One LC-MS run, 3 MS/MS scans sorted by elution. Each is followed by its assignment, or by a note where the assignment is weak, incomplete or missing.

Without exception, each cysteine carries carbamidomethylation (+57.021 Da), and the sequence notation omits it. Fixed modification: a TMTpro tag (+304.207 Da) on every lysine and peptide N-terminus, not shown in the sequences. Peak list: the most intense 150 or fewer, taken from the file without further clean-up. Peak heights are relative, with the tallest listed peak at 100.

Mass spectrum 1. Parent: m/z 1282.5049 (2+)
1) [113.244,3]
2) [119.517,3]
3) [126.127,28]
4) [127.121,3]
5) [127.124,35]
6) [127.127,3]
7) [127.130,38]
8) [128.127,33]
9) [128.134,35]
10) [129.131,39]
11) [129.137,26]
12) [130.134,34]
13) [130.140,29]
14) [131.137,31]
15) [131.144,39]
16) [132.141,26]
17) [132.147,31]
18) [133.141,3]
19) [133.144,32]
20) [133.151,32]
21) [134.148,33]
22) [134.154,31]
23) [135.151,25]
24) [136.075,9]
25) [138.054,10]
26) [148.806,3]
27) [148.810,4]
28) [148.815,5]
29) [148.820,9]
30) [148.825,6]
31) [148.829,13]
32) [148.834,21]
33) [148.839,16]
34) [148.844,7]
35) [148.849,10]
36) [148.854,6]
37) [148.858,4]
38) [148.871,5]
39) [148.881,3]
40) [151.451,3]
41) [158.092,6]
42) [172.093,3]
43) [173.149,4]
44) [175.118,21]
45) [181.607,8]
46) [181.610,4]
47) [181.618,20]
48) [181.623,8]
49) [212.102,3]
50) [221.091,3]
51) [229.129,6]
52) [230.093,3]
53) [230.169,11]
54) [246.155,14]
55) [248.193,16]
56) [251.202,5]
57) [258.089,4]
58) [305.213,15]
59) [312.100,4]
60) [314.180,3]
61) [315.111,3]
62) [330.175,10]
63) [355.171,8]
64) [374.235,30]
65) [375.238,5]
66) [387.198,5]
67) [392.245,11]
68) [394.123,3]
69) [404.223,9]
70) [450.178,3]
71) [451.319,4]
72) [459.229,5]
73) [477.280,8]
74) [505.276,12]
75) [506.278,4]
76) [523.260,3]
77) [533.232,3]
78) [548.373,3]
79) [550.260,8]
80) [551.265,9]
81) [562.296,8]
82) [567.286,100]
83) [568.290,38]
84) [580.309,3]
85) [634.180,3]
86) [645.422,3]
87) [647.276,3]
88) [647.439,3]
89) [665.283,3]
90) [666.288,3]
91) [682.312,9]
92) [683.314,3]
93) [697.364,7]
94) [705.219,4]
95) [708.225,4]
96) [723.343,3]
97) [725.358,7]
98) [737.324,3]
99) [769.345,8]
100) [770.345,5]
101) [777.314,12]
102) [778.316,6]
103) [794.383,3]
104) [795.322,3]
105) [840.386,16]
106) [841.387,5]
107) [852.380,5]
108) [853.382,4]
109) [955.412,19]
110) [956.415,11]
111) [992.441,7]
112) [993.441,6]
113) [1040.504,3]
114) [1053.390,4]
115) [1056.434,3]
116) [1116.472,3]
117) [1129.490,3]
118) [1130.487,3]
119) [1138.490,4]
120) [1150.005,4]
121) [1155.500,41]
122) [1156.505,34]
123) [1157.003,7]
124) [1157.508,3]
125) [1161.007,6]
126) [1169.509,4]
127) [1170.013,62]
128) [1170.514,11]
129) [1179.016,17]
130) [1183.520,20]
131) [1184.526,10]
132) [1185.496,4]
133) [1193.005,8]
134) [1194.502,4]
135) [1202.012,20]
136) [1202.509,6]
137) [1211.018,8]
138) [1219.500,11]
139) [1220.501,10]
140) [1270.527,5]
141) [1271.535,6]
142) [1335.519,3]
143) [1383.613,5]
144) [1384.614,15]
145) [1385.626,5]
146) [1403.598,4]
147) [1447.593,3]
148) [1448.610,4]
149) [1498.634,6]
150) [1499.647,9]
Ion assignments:
175.118,y1
246.155,y2
404.223,y4
567.286,y5
682.312,y6
769.345,y7
1053.390,b6
158.092,y1-NH3
229.129,y2-NH3
330.175,y3-NH3
387.198,y4-NH3
550.260,y5-NH3
665.283,y6-NH3
852.380,y8-CH4SO
1056.434,y10-CH4SO
1219.500,y11-CH4SO
505.276,b2-H3PO4
562.296,b3-H3PO4
725.358,b4-H3PO4
840.386,b5-H3PO4
955.412,b6-H3PO4
1183.520,b8-H3PO4
1403.598,b10-H3PO4
394.123,int(YDD)
136.075,immonium Y
305.213,intact tag
126.127,tag reporter
127.121,tag reporter
127.124,tag reporter
127.127,tag reporter
127.130,tag reporter
128.127,tag reporter
128.134,tag reporter
129.131,tag reporter
129.137,tag reporter
130.134,tag reporter
130.140,tag reporter
131.137,tag reporter
131.144,tag reporter
132.141,tag reporter
132.147,tag reporter
133.141,tag reporter
133.144,tag reporter
133.151,tag reporter
134.148,tag reporter
134.154,tag reporter
135.151,tag reporter
506.278,b2-H3PO4 M+1
568.290,y5 M+1
683.314,y6 M+1
770.345,y7 M+1
841.387,b5-H3PO4 M+1
853.382,y8-CH4SO M+1
956.415,b6-H3PO4 M+1
1184.526,b8-H3PO4 M+1
1220.501,y11-CH4SO M+1
Leading candidate: S[Phospho]MGYDDLDYGM[Oxidation]M[Oxidation]SDYGTAR
Probability correct: 99%
Calculated mass: 2562.9915 Da | Residues whose order the peaks leave open: S1-D6, L7-M12, G16-T17

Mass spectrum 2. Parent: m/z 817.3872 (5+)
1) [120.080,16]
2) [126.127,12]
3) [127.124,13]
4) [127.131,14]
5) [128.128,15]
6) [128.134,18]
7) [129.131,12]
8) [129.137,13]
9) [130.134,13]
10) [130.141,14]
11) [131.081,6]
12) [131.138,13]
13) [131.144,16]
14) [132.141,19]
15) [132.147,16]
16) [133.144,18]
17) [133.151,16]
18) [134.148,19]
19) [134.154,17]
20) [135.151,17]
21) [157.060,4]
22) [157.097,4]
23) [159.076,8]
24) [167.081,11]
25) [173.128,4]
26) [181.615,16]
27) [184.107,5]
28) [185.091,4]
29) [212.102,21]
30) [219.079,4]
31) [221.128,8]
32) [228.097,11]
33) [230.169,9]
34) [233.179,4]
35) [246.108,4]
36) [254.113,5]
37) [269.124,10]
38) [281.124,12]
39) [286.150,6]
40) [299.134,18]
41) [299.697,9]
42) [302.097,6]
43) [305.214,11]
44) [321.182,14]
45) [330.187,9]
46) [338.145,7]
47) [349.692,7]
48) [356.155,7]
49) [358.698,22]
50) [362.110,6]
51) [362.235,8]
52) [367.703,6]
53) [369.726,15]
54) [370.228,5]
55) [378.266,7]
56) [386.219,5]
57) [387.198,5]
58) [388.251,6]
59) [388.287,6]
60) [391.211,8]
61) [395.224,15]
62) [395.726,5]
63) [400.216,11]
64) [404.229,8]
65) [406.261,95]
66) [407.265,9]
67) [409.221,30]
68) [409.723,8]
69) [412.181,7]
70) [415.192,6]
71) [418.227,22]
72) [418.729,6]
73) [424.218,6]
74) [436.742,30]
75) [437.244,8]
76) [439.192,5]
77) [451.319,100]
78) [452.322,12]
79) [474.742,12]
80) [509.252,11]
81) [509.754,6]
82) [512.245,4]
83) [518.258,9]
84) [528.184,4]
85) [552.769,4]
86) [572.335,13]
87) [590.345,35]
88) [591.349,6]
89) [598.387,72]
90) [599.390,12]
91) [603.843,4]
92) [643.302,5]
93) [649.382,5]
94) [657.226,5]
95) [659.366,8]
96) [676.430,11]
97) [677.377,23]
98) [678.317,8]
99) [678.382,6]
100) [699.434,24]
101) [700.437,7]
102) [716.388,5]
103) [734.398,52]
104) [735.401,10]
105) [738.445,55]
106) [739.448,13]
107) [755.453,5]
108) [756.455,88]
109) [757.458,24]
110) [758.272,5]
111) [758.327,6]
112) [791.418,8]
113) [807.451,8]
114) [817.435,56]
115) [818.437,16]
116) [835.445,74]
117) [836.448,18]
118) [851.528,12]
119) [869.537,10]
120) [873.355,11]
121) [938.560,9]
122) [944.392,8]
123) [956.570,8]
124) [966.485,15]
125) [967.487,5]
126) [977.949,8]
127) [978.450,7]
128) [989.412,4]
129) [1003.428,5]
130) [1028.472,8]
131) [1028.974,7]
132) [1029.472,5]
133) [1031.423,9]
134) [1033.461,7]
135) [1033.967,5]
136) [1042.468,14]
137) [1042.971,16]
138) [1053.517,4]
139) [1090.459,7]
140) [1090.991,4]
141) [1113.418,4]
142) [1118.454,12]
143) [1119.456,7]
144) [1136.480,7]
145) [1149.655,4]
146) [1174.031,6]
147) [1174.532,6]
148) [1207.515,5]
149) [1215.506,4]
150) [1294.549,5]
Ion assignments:
451.319,y1
598.387,y2
299.697,y2++
699.434,y3
756.455,y4
869.537,y5
956.570,y6
406.261,b1
590.345,b3
677.377,b4
734.398,b5
835.445,b6
966.485,b7
1053.517,b8
977.949,b16++
1042.468,b17++
1090.991,b18++
738.445,y4-H2O
369.726,y4-H2O++
851.528,y5-H2O
938.560,y6-H2O
1149.655,y8-H2O
603.843,y9-H2O++
572.335,b3-H2O
659.366,b4-H2O
716.388,b5-H2O
1033.461,b17-H2O++
1174.031,b20-H3PO4++
378.266,a1
649.382,a4
807.451,a6
131.081,int(GT-CO)
157.097,int(PS-CO)
159.076,int(GT)
167.081,int(PS-H2O)
184.107,int(PN-CO)
185.091,int(PS)
212.102,int(PN)
219.079,int(MS)
228.097,int(SGT-H2O)
246.108,int(SGT)
269.124,int(GPN)
281.124,int(PNS-H2O)
286.150,int(ER)
299.134,int(PNS)
302.097,int(ADD)
356.155,int(GPNS)
362.110,int(PPS[Phospho])
415.192,int(ERE)
512.245,int(EREP)
120.080,immonium F
305.214,intact tag
126.127,tag reporter
127.124,tag reporter
127.131,tag reporter
128.128,tag reporter
128.134,tag reporter
129.131,tag reporter
129.137,tag reporter
130.134,tag reporter
130.141,tag reporter
131.138,tag reporter
131.144,tag reporter
132.141,tag reporter
132.147,tag reporter
133.144,tag reporter
133.151,tag reporter
134.148,tag reporter
134.154,tag reporter
135.151,tag reporter
370.228,y4-H2O++ M+1
407.265,b1 M+1
452.322,y1 M+1
591.349,b3 M+1
599.390,y2 M+1
678.382,b4 M+1
700.437,y3 M+1
735.401,b5 M+1
739.448,y4-H2O M+1
757.458,y4 M+1
836.448,b6 M+1
967.487,b7 M+1
978.450,b16++ M+1
1033.967,b17-H2O++ M+1
1042.971,b17++ M+1
1174.532,b20-H3PO4++ M+1
Leading candidate: TPSSGTMSSADDLDEREPPS[Phospho]PSETGPNSLGTFK
Probability correct: 80%
Not ruled out: TPSSGTMSSADDLDEREPPSPS[Phospho]ETGPNSLGTFK 5%; something unlisted 15%
The peaks do not settle the modification site.

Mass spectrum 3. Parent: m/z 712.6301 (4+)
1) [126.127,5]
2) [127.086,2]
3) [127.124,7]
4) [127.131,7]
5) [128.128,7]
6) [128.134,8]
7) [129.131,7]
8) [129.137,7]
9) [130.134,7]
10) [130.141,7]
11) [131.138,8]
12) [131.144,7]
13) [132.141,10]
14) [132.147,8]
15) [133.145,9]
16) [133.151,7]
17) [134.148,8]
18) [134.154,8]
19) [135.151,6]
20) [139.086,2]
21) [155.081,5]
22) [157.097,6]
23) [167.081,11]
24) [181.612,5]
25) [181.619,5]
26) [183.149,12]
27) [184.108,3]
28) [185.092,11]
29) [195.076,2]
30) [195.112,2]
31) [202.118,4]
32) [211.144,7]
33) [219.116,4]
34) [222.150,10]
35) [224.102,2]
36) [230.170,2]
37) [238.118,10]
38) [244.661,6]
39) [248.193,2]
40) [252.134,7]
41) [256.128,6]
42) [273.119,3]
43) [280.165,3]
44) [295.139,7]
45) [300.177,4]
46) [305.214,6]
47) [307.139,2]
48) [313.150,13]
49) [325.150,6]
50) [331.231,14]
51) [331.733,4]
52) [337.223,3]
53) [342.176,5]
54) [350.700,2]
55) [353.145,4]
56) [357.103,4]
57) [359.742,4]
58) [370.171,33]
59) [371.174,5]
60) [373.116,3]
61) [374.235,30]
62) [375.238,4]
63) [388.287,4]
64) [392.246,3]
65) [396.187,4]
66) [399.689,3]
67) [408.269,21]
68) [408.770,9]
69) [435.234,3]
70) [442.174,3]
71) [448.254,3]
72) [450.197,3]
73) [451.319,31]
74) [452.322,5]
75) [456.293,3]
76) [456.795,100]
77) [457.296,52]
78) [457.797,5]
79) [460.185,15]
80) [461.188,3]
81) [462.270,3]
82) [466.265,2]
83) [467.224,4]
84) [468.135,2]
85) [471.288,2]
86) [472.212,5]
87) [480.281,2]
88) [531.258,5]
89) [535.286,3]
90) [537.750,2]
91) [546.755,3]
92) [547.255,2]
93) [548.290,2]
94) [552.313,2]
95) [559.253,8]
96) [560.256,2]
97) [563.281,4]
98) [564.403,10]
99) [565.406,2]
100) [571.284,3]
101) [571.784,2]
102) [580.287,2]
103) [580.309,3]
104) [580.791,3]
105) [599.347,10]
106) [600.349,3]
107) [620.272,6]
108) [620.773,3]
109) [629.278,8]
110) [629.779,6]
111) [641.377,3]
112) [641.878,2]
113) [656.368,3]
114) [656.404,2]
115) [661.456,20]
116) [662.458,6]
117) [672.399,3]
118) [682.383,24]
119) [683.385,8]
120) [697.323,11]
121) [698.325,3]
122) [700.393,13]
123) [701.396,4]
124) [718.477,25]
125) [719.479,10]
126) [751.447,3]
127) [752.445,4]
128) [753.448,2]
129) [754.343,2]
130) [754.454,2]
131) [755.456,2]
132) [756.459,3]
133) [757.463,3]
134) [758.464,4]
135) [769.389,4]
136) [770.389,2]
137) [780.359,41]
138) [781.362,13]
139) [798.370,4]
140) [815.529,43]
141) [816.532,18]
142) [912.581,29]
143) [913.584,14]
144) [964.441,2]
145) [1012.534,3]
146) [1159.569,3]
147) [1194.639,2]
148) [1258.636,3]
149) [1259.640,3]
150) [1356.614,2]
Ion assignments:
451.319,y1
564.403,y2
661.456,y3
331.231,y3++
718.477,y4
359.742,y4++
815.529,y5
408.269,y5++
912.581,y6
456.795,y6++
641.377,y10++
472.212,b1
697.323,b3
798.370,b4
1356.614,b9
471.288,b2-H3PO4
599.347,b3-H3PO4
700.393,b4-H3PO4
780.359,b4-H2O
964.441,b6-H2O
1012.534,b7-H3PO4
1159.569,b8-H3PO4
1258.636,b9-H3PO4
127.086,int(PG-CO)
155.081,int(PG)
157.097,int(PS-CO)
167.081,int(PS-H2O)
183.149,int(PL-CO)
185.092,int(PS)
195.112,int(PP)
211.144,int(PL)
238.118,int(PSA-H2O)
252.134,int(PPG)
256.128,int(PSA)
273.119,int(SAN)
295.139,int(PSQ-H2O)
313.150,int(PSQ)
370.171,int(PSAN)
460.185,int(PSQM[Oxidation])
462.270,int(PPGPL)
466.265,int(PLPSA)
467.224,int(PSANP)
559.253,int(PSQM[Oxidation]V)
580.309,int(PLPSAN)
305.214,intact tag
126.127,tag reporter
127.124,tag reporter
127.131,tag reporter
128.128,tag reporter
128.134,tag reporter
129.131,tag reporter
129.137,tag reporter
130.134,tag reporter
130.141,tag reporter
131.138,tag reporter
131.144,tag reporter
132.141,tag reporter
132.147,tag reporter
133.145,tag reporter
133.151,tag reporter
134.148,tag reporter
134.154,tag reporter
135.151,tag reporter
331.733,y3++ M+1
371.174,int(PSAN) M+1
408.770,y5++ M+1
452.322,y1 M+1
457.296,y6++ M+1
457.797,y6++ M+2
461.188,int(PSQM[Oxidation]) M+1
560.256,int(PSQM[Oxidation]V) M+1
565.406,y2 M+1
600.349,b3-H3PO4 M+1
641.878,y10++ M+1
662.458,y3 M+1
698.325,b3 M+1
701.396,b4-H3PO4 M+1
719.479,y4 M+1
781.362,b4-H2O M+1
816.532,y5 M+1
913.584,y6 M+1
1259.640,b9-H3PO4 M+1
Leading candidate: S[Phospho]PQTPSQM[Oxidation]VPLPSANPPGPLK
Probability correct: 99%
Calculated mass: 2846.4899 Da | Residues whose order the peaks leave open: P2-Q3, P5-V9, P10-L11, P12-N15

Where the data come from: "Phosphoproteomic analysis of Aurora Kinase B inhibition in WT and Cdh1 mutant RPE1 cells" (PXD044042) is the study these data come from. The analysed material came from Homo sapiens. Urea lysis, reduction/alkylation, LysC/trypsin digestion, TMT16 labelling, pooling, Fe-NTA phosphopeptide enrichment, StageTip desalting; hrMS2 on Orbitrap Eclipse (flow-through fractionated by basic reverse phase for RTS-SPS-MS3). Sample details: strain: RPE1; material: cells; tmt mix: wild type and Cdh1 mutant, barasertib and untreated. The peptides come from proteins digested with trypsin. The instrument was Orbitrap Eclipse, and the fragmentation method was HCD.